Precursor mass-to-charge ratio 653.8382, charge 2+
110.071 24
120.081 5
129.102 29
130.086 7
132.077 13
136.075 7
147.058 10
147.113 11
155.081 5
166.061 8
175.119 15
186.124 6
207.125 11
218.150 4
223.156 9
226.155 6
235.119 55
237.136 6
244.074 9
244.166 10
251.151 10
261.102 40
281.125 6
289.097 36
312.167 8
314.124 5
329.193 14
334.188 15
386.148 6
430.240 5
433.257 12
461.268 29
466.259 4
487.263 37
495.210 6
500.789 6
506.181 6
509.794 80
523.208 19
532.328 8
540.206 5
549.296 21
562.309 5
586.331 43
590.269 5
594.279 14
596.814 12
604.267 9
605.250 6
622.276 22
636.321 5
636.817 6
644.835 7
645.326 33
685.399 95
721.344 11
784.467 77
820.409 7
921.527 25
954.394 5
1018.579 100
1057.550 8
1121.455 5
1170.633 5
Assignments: y1 +R = 175.119, y3 +PG = 329.193, y4 +T = 430.240, y5 +G = 487.263, y6 +V = 586.331, y7 +V = 685.399, y8 +V = 784.467, y9 +H = 921.527, y9++ = 461.268, y10 +P = 1018.579, y10++ = 509.794, y11++ +C(pam) = 596.814, b2 +NC(pam) = 289.097, b3 +P = 386.148, b4 +H = 523.208, b5 +V = 622.276, b6 +V = 721.344, b7 +V = 820.409, y3-NH3 = 312.167, y10-H2O++ = 500.789, b4-NH3 = 506.181, b5-H2O = 604.267, b5-NH3 = 605.250, a2 = 261.102, a4 = 495.210, a5 = 594.279, p-H2O++ = 644.835, p-NH3++ = 645.326, int(PG) = 155.081, int(PH-CO) = 207.125, int(PH) = 235.119, int(HV) = 237.136, int(PHV) = 334.188, int(PHVV) = 433.257, int(PHVVV) = 532.328, imm H = 110.071
Best match: NC(pam)PHVVVGTPGR
Assignment confidence: confident
Modifications: propionamide on C2 | Molecular formula: C55H91N19O16S | Theoretical neutral mass: 1305.6612 Da | Share of listed intensity explained: 80% | Protein's organism: Homo sapiens | Precursor neutral mass: 1305.662 Da

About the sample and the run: organism=Homo sapiens. Whole-cell lysates of DIPG cells immunoprecipitated with anti-Flag affinity gel, eluates run on SDS-PAGE, Coomassie-stained bands excised, in-gel digested and analysed by LC-MS/MS on a Q Exactive HF; database search against human UniProt at 1% FDR. Sample details: material: anti-Flag immunoprecipitate from whole-cell lysate; extract: Flag affinity pull-down, SDS-PAGE gel bands. The digestion used trypsin. Instrument and fragmentation method: Q Exactive HF, HCD.